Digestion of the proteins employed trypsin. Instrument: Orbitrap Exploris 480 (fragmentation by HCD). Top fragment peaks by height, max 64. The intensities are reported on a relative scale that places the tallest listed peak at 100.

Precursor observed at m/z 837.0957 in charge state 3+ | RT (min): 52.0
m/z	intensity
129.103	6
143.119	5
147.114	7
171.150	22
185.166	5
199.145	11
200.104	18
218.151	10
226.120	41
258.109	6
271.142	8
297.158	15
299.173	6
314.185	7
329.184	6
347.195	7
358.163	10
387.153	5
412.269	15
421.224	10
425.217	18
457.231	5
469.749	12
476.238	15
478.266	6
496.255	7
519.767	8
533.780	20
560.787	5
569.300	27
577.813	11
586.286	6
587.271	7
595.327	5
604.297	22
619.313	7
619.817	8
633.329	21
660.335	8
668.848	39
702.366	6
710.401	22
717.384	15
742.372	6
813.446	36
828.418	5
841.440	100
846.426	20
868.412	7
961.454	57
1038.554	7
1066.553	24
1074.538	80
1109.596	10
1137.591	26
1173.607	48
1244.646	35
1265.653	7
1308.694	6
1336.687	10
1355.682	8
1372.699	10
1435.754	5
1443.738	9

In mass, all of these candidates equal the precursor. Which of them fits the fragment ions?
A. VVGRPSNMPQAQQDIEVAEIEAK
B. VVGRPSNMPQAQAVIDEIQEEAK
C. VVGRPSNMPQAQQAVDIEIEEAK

Candidate B: VVGRPSNMPQAQAVIDEIQEEAK. Count the b and y ions that match: 18 for A, 28 for B and 19 for C.

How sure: 99%
Peaks accounted for:
129.103: y1-H2O
147.114: y1
171.150: a2
199.145: b2
200.104: int QA
218.151: y2
226.120: int PQ
258.109: int QE
271.142: int AQA
297.158: int PQA
299.173: int QAV
329.184: y3-H2O
347.195: y3
358.163: int IDE
387.153: int QEE
412.269: b4
421.224: b8²⁺
425.217: int PQAQ
457.231: int VIDE
469.749: b9²⁺
476.238: y4
496.255: int PQAQA
533.780: b10²⁺
560.787: b11-NH3²⁺
569.300: b11²⁺
586.286: y5-H2O
587.271: y5-NH3
595.327: int PQAQAV
604.297: y5
633.329: b12²⁺
660.335: b13-NH3²⁺
668.848: b13²⁺
710.401: b7
717.384: y6
813.446: a8
828.418: y7-H2O
841.440: b8
846.426: y7
961.454: y8
1038.554: a10
1066.553: b10
1074.538: y9
1109.596: a11
1137.591: b11
1173.607: y10
1244.646: y11
1265.653: b12
1308.694: a13
1336.687: b13
1355.682: y12-NH3
1372.699: y12
1435.754: b14
1443.738: y13